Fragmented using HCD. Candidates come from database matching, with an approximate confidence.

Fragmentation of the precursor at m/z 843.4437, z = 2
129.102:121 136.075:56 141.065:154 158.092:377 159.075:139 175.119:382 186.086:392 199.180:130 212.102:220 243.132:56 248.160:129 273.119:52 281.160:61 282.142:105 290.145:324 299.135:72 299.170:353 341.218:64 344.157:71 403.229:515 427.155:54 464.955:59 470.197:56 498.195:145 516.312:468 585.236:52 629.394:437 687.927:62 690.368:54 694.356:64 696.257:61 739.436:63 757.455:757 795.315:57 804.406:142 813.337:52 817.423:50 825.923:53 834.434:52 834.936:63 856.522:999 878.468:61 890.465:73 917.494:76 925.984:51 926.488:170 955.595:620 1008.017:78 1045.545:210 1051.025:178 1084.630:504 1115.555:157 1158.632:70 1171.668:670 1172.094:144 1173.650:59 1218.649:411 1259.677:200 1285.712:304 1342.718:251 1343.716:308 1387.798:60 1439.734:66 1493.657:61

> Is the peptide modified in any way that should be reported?
Negative.

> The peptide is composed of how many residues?
The peptide is 16 residues long.

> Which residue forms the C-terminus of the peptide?
R (arginine).

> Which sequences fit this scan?
ASANGNSEVVQLLLDR
Reliability: 99%

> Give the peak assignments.
ion	m/z
b2-H2O	141.065
y1-NH3	158.092
b2	159.075
y1	175.119
internal AN	186.086
b3-H2O	212.102
y2-NH3	273.119
y2	290.145
internal VQL	341.218
b4	344.157
y3	403.229
b6-NH3	498.195
y4	516.312
y5	629.394
y6-H2O	739.436
y6	757.455
b9-NH3	813.337
precursor-H2O++	834.434
precursor-NH3++	834.936
y7	856.522
y8	955.595
y9	1084.630
y10	1171.668
y11	1285.712
y12	1342.718
y12 isotope	1343.716
y13-NH3	1439.734

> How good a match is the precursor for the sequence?
Calculated m/z: 843.4445; error: -0.9 ppm.

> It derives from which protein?
POTE ankyrin domain family member B2 (POTEB2, H3BUK9), residues 143 to 158; number of other genes with the same peptide: 4.